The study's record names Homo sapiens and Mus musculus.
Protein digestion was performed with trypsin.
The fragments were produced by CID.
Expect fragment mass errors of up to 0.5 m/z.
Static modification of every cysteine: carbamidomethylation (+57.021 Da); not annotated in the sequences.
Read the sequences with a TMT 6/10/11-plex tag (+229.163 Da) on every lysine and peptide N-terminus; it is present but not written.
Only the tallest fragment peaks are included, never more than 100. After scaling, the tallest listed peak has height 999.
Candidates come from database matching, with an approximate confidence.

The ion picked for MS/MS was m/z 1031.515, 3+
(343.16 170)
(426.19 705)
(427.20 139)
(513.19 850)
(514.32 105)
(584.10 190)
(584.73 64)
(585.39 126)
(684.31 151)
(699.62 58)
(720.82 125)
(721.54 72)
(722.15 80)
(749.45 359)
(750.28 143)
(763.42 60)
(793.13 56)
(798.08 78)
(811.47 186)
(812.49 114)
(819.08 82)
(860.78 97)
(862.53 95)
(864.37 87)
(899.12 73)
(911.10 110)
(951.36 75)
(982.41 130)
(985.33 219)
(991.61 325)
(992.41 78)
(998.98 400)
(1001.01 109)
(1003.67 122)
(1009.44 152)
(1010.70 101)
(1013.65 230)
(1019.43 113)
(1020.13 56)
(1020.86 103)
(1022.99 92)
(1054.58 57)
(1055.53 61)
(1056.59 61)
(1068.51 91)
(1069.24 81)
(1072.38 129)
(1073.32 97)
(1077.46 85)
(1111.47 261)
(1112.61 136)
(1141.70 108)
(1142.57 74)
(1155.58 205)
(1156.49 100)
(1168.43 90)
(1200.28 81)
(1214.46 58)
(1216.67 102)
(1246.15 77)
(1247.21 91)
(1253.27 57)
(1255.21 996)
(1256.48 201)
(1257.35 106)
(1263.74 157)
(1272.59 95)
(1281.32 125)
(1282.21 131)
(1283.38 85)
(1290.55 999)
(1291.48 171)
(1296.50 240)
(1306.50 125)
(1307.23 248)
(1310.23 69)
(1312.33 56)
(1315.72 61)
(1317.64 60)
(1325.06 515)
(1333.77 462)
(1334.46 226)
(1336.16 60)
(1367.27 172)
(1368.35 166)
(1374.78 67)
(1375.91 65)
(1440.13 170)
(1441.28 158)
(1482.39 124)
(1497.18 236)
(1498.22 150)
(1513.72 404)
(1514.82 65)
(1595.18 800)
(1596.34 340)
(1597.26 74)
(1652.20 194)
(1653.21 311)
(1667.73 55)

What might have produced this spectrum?
LPSGPTEAEGQADLGPSTSEQNLASPGPR
Estimated confidence: high, 99%
Next best: none in contention

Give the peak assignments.
426.19 → y(4)+
513.19 → y(5)+ +S
811.47 → y(8)+ +NLA
1068.51 → y(10)+ +EQ
1155.58 → y(11)+ +S
1256.48 → y(12)+ +T
720.82 → y(14)++ +PS
749.45 → y(15)++ +G
899.12 → y(18)++ +ADL
991.61 → y(20)++ +GQ
343.16 → b(1)+ +L
982.41 → b(8)+
1111.47 → b(9)+ +E
1168.43 → b(10)+ +G
1296.50 → b(11)+ +Q
1077.46 → b(20)++
1141.70 → b(21)++ +Q
1290.55 → b(24)++ +NLA
1333.77 → b(25)++ +S
1325.06 → b(25)-H2O++
584.10 → y(6)+ or b(4)+
1255.21 → y(25)++ or b(23)++
427.20 → y(4)+ isotope
514.32 → y(5)+ isotope
812.49 → y(8)+ isotope
1112.61 → b(9)+ isotope
1156.49 → y(11)+ isotope
1257.35 → y(12)+ isotope

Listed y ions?
y4, y5, y8, y10, y11, y12, y14, y15, y18 and y20.

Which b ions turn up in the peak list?
b1, b8, b9, b10, b11, b20, b21, b24 and b25.

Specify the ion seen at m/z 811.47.
m/z 811.47 is labelled y(8)+, which refers to the last 8 residues (NLASPGPR), charge 1+.

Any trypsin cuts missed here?
Zero.